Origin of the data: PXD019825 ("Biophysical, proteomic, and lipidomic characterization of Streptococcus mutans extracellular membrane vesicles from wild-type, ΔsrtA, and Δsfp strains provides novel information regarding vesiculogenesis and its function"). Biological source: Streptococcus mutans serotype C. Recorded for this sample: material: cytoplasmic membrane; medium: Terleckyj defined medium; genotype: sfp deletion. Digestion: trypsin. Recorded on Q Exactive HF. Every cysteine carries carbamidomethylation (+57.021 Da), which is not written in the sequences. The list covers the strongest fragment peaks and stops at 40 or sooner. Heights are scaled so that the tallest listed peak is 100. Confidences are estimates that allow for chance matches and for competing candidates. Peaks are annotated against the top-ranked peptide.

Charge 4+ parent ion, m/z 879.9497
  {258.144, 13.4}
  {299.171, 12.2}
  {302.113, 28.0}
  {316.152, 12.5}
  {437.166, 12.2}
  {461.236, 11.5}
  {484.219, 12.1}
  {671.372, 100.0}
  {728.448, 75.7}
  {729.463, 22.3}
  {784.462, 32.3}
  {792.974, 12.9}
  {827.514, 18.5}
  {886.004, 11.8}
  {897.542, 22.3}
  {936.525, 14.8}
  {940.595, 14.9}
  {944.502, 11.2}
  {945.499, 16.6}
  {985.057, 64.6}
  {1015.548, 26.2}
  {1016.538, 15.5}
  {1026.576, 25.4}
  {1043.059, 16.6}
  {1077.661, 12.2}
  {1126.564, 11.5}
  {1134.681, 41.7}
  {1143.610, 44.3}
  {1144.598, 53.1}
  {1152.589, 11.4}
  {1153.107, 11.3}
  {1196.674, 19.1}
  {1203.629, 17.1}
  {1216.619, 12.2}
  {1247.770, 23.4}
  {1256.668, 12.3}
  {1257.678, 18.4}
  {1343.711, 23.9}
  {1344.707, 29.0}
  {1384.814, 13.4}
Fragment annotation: 316.15 -> b3, 437.17 -> int(TGYD), 728.45 -> y6, 784.46 -> y14-NH3^2+, 792.97 -> y14^2+, 827.51 -> y7, 886.00 -> y16^2+, 936.53 -> y17^2+, 940.60 -> y8, 985.06 -> y18^2+, 1077.66 -> y9, 1134.68 -> y10, 1143.61 -> y21-H2O^2+, 1247.77 -> y11, 1384.81 -> y12
Likeliest peptide: SLDDGQVSFYTGYDPTADSLHLGHLVPILVMR, probability 90%
Monoisotopic mass: 3515.7395 Da | Precursor neutral mass: 3515.770 Da | Order taken from the database: S1-D3, D4-D14, A17-D18, S19-L20, P27-R32